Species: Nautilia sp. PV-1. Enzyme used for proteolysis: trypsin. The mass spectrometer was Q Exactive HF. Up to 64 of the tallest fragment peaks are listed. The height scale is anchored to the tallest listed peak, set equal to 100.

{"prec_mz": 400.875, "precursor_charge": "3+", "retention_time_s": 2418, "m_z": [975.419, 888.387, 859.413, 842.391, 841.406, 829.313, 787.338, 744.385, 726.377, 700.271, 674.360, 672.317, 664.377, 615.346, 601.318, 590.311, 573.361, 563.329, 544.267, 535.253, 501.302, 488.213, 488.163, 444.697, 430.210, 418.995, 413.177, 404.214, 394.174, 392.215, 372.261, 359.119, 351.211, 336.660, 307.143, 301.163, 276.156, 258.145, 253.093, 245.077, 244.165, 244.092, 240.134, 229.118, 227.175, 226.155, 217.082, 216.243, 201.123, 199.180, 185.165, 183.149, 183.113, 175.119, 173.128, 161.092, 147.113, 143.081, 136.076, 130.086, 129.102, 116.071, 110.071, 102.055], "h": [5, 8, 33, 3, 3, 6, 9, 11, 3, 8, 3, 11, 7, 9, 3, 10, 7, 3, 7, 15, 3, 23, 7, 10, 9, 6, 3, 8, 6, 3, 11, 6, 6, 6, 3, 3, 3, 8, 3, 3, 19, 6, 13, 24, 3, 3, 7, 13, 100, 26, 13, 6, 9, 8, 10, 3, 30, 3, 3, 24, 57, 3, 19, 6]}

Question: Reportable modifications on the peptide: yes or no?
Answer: No.

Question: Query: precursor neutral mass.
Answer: (m/z − 1.00728) × 3 = 1199.603 Da.

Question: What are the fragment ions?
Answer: imm(E) at 102.06, y1-H2O at 129.10, y1-NH3 at 130.09, y1 at 147.11, a2 at 201.12, int DE-CO at 217.08, y2-H2O at 226.16, b2 at 229.12, int EK-H2O at 240.13, int EN at 244.09, y2 at 244.17, int DE at 245.08, int EK at 258.15, int DEN at 359.12, y3 at 372.26, y7^2 at 430.21, int DENE at 488.16, y4 at 501.30, y9^2 at 544.27, y5 at 615.35, y6-H2O at 726.38, y6 at 744.39, y7-H2O at 841.41, y7-NH3 at 842.39, y7 at 859.41

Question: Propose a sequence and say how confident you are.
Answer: IDIDENEKPK
ID confidence: very strong, 99%

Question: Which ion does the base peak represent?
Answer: mz=201.123; ion=a2; description=the first 2 residues (ID), charge 1+, minus CO